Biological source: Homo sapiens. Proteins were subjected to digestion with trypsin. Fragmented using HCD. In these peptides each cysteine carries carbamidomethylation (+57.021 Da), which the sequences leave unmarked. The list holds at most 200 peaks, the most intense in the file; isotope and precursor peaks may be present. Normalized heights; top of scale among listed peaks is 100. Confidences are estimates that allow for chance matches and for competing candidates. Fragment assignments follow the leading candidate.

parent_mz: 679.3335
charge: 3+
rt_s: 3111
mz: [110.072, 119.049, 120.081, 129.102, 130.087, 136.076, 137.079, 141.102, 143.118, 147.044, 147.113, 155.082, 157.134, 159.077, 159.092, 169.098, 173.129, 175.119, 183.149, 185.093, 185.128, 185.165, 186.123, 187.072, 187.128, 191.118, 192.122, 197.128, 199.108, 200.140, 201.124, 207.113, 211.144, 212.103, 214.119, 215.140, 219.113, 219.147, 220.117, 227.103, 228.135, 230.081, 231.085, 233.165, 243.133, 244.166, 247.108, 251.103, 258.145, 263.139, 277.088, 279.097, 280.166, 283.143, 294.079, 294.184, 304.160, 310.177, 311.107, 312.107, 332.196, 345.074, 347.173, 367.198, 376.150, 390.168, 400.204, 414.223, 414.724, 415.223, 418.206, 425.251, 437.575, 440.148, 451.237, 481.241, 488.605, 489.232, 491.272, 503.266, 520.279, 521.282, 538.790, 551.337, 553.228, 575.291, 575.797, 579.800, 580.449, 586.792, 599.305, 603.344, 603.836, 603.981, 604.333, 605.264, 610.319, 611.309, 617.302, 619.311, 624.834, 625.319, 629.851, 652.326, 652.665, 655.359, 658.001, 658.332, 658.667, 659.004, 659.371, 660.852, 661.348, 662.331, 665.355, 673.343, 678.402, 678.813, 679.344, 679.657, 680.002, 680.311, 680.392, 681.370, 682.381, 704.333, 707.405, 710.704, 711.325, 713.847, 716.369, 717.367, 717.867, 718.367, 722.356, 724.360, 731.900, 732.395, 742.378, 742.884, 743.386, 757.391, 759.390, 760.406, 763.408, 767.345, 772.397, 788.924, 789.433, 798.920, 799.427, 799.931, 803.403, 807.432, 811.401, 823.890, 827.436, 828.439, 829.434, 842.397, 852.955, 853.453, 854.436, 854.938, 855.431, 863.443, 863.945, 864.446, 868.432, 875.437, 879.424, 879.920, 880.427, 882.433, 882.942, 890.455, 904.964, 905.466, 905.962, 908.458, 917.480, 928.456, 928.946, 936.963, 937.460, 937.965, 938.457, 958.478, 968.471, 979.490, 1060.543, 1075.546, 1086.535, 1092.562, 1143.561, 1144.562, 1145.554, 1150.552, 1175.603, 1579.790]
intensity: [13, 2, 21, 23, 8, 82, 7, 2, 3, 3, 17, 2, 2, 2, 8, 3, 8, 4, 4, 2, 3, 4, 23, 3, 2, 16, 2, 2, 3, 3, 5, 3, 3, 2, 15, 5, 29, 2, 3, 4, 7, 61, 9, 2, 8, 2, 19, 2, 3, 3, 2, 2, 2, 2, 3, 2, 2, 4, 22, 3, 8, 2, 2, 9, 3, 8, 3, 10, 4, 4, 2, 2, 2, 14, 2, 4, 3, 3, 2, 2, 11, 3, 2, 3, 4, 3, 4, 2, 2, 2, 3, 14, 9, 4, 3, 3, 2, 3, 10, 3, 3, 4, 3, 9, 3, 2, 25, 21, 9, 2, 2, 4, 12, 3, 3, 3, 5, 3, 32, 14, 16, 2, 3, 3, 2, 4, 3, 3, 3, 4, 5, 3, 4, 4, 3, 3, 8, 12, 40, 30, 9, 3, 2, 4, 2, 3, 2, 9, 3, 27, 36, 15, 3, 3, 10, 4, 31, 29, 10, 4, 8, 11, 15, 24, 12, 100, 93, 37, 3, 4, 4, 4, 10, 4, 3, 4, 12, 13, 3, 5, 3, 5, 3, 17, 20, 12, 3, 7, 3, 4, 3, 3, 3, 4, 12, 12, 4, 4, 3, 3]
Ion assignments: y14++ 863.44 | y14++ 13C 863.95 | imm(Y) 136.08 | y12++ 742.38 | y14++ 13C2 864.45 | y13++ 13C 799.43 | y12++ 13C 742.88 | y13++ 798.92 | precursor-CH4SO+++ 658.00 | y14-NH3++ 854.94 | y1-H2O 129.10 | b2 311.11 | precursor-CH4SO+++ 13C 658.33 | y15++ 13C 937.46 | b2-CH4SO 247.11 | y15++ 936.96 | y1 147.11 | y13++ 13C2 799.93 | y14-H2O++ 854.44 | b3 440.15 | y10++ 603.34 | y15-CH4SO++ 13C 905.47 | y15-CH4SO++ 904.96 | y15++ 13C2 937.97 | precursor-CH4SO+++ 13C2 658.67 | y11-NH3++ 652.33 | y12++ 13C2 743.39 | y3 367.20 | y1-NH3 130.09 | M[Oxidation]EL internal 390.17 | imm(Y) 13C 137.08 | y15-NH3++ 928.46 | y11++ 660.85 | y2 310.18 | b4 553.23 | y4 481.24 | b9-CH4SO 1150.55 | y13-NH3 1579.79 | b3-CH4SO 376.15 | y15-CH4SO++ 13C2 905.96 | b4-CH4SO 489.23 | y9-NH3 1075.55 | y6 707.41 | precursor-CH4SO+++ 13C3 659.00
Proposed peptide: YM[Oxidation]ELYDLNRDLLNGYK (confident, 99%)
PTMs: oxidation on M2
Elemental formula: C91H138N22O29S
Explained intensity: 48%
Bond coverage: 11 of 15
Taxon: Homo sapiens